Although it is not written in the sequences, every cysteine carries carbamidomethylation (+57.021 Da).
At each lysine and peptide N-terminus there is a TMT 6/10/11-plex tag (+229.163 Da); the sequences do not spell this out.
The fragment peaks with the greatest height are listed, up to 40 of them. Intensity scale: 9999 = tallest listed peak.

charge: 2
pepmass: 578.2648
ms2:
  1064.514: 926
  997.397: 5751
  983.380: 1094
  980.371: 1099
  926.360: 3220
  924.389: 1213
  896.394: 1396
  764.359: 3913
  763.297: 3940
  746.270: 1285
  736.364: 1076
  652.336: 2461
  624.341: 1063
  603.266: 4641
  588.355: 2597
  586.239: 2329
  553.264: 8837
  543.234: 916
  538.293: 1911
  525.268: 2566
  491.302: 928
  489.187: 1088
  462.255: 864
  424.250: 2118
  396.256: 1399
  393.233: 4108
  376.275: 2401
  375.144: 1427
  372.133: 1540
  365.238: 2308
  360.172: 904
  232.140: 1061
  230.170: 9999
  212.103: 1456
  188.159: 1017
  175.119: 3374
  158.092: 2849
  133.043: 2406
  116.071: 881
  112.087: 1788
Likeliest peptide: YCPNCGR
Confidence in the match: 0.99
Theoretical neutral mass: 1154.5164 Da | Taxon: Staphylococcus aureus | Precursor neutral mass: 1154.515 Da | Residues whose order the peaks leave open: P3-N4
Peaks accounted for: 112.087 imm. R-NH3, 133.043 imm. C(cam), 158.092 y1-NH3, 175.119 y1, 212.103 internal PN, 230.170 tag ion, 232.140 y2, 365.238 a1, 372.133 internal CPN, 375.144 y3-NH3, 393.233 b1, 489.187 y4-NH3, 525.268 a2, 553.264 b2, 586.239 y5-NH3, 603.266 y5, 736.364 a4, 746.270 y6-NH3, 763.297 y6, 764.359 b4, 896.394 a5, 924.389 b5

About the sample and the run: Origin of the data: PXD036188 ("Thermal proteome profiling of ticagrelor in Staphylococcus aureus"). Sample organism: Staphylococcus aureus. Sample details: tmt mix: ticagrelor doses and temperatures (2D thermal proteome profiling). Protease for the digest: trypsin. Instrument used: Q Exactive.